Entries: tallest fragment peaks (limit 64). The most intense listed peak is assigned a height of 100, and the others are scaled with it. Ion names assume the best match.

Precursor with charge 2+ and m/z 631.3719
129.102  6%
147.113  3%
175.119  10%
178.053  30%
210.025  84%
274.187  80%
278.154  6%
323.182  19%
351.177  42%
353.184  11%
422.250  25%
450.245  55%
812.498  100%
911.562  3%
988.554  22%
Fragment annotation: 812.498 is y7, 274.187 is y2, 450.245 is b5, 351.177 is b4, 422.250 is a5, 988.554 is b10, 323.182 is a4, 175.119 is y1, 129.102 is a2, 911.562 is y8
Best candidate: VGGHVPVKVDVR 0.90
Mods: none
Calculated monoisotopic mass: 1260.7303 Da
Explained intensity: 73%
Bond coverage: 4 of 11
Residues whose order the peaks leave open: V1-H4, P6-D10

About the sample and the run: organism=Pseudomonas putida KT2440. The sample: strain: PaW85 (KT2440 isogenic); material: whole cells; genotype: truA deletion; medium: M9 glucose + casamino acids; time: mid-log phase. The protein sample was treated with trypsin for digestion. Which instrument? LTQ Orbitrap XL.